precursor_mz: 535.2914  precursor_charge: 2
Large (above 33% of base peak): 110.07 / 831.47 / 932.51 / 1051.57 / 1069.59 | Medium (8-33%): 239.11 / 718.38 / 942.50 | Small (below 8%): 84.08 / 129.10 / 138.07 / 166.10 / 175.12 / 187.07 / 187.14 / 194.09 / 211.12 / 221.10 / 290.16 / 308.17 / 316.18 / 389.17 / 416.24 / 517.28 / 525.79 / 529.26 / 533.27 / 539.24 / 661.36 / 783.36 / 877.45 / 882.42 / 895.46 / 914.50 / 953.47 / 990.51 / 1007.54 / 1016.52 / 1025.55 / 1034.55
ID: HTLGKTQER 99%
Calculated monoisotopic mass: 1068.5676 Da; Share of listed intensity explained: 45%; From protein: Anaphase-promoting complex subunit 5 (ANAPC5, Q9UJX4); Protein positions: 722-730; Measured neutral mass: 1068.568 Da; Order not shown by the fragments: T6-E8
Annotated peaks:
84.08: K-NH3 immonium
110.07: H immonium
175.12: y1
211.12: a2
221.10: b2-H2O
239.11: b2
416.24: y7^2+
533.27: y4
661.36: y5
718.38: y6
831.47: y7
877.45: b8-H2O
895.46: b8
914.50: y8-H2O
932.51: y8

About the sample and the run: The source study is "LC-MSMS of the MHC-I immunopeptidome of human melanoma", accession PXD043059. Sampled organism(s): Homo sapiens. Experimental condition: extract: MHC class I immunoprecipitated peptides. Data were acquired on peptides that had not been treated with a protease. Tandem mass spectra were obtained on orbitrap.